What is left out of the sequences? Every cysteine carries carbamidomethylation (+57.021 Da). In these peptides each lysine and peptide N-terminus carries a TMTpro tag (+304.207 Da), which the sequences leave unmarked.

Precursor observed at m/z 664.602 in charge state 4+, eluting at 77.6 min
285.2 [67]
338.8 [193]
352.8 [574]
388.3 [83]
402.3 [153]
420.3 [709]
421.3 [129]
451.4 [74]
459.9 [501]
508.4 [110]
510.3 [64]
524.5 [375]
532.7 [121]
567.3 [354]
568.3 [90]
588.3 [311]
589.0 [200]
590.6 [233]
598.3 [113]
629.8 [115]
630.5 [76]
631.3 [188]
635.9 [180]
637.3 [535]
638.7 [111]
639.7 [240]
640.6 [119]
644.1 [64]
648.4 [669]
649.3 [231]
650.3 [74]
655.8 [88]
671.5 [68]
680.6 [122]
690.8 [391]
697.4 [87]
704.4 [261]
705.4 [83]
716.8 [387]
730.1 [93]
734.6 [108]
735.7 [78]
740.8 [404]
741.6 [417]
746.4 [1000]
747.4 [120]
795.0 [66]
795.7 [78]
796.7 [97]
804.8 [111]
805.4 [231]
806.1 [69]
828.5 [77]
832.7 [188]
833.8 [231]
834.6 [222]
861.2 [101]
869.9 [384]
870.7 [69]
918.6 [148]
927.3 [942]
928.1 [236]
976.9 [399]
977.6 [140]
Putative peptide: DFHVDEQTTVKVPMMNR
Est. probability: 99%
Mods: only the fixed ones | Chemical formula: C103[13C]14H189N27[15N]4O34S2 | Theoretical neutral mass: 2654.3806 Da | From protein: Alpha-1-antiproteinase (SERPINA1, P34955) | Location: 229-245 | Taxon: Bos taurus | Observed mass: 2654.379 Da | Stretches of unproven order: D1-F2, T9-V10, P13-R17
Identified fragments: 352.8 (b3++), 402.3 (b4++ or y3-H2O), 420.3 (y3 or b1), 459.9 (b5++), 524.5 (b6++), 567.3 (b2), 568.3 (b2 iso1), 588.3 (b7++), 590.6 (y7++), 629.8 (b8-H2O++), 637.3 (b11+++), 648.4 (y5), 649.3 (y5 iso1), 680.6 (b9-H2O++), 690.8 (y9++), 697.4 (y15+++), 704.4 (b3), 705.4 (b3 iso1), 730.1 (b10-H2O++), 746.4 (y16+++ or b14+++), 747.4 (y6), 805.4 (y11++), 869.9 (y12++), 927.3 (y13++), 976.9 (y14++)

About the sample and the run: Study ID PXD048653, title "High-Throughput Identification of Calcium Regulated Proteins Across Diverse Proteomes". Sample species: Homo sapiens. Conditions of this sample: strain: HEK293T; material: cell lysate, soluble fraction after heating; treatment: thermal gradient 42-62 °C (PISA); fraction: 3. For digestion, trypsin was used. Precursors were fragmented using CID; instrument: Orbitrap Eclipse. Fragment tolerance: 0.5 m/z.